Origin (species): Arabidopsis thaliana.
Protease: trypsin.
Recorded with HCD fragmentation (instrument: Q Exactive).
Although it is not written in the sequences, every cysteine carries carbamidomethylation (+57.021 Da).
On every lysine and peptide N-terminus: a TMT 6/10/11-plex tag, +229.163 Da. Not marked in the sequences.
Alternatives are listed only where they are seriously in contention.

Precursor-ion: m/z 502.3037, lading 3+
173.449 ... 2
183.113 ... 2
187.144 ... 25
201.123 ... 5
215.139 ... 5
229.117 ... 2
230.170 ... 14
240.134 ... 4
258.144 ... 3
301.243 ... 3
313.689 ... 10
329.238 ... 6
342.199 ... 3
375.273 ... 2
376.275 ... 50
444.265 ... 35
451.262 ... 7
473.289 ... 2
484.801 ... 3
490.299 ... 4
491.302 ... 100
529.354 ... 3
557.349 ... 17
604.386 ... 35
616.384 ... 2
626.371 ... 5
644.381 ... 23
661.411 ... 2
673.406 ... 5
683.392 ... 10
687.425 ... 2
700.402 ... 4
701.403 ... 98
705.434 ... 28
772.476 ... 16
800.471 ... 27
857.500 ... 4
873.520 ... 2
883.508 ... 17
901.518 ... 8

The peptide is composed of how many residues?
A total of 10 residues.

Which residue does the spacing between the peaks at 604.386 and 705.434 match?
The difference is 101.048, which corresponds to threonine (T), residue mass 101.048.

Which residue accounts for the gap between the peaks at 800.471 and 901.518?
For a gap of 101.047, the match is threonine (T), with residue mass 101.048.

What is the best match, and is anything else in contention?
VDISGVTLDK
Reliability: 0.99
Alternative assignments: none close

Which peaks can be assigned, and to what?
y1: 376.275
y2: 491.302
y3: 604.386
y4: 705.434
b1: 329.238
b2: 444.265
b3: 557.349
b4: 644.381
b5: 701.403
b6: 800.471
b7: 901.518
y2-18: 473.289
y4-18: 687.425
b4-18: 626.371
b5-18: 683.392
b7-18: 883.508
a1: 301.243
a3: 529.354
a4: 616.384
a5: 673.406
a6: 772.476
a7: 873.520
int. IS-18: 183.113
int. TL-28: 187.144
int. IS: 201.123
int. TL: 215.139
int. DI: 229.117
int. ISG-18: 240.134
int. ISG: 258.144
tag ion: 230.170

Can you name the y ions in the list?
y1, y2, y3 and y4.

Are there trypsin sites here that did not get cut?
There are none.

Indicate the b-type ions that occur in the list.
b1, b2, b3, b4, b5, b6 and b7.

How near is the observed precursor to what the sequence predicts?
theoretical_mz=502.3044; error=-1.4 ppm.